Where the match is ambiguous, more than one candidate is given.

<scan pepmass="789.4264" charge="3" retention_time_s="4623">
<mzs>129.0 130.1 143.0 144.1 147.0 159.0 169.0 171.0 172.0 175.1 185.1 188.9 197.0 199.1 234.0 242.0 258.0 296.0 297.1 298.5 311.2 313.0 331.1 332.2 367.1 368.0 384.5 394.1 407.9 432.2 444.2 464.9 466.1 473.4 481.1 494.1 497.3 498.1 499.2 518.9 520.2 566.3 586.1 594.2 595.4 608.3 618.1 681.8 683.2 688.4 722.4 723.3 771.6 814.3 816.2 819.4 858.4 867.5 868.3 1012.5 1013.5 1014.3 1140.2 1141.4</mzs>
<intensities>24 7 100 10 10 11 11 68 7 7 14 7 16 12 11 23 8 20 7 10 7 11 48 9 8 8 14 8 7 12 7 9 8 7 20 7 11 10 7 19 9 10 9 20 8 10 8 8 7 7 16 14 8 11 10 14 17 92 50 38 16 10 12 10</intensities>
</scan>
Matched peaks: y1-H2O at 129.0, a2 at 143.0, y1 at 147.0, b2 at 171.0, y2 at 234.0, b3 at 242.0, b4-H2O at 311.2, y3-H2O at 313.0, y3 at 331.1, y8++ at 407.9, y4 at 432.2, y8 at 814.3, y16++ at 819.4, y17-H2O++ at 858.4, y17++ at 867.5, y10 at 1012.5, y10 13C at 1013.5
Candidate: GIASTSDPPTANIKPTPVVSTPSK at M+1 (90%)
Chemical formula: C103H173N27O36 | Theoretical neutral mass: 2364.2537 Da | Matched intensity: 49% | Backbone bonds with an ion: 10 of 23 | Observed mass: 2365.257 Da (M+1 peak) | Order not shown by the fragments: G1-I2, S4-D7, P9-K14, P15-T16, P17-S20

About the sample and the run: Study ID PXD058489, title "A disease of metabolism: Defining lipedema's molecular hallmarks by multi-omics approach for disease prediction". The analysed material came from Homo sapiens. Enzyme used for proteolysis: trypsin. Instrument for these spectra: Orbitrap Fusion Lumos. Fragment m/z values are accurate only to about 0.5.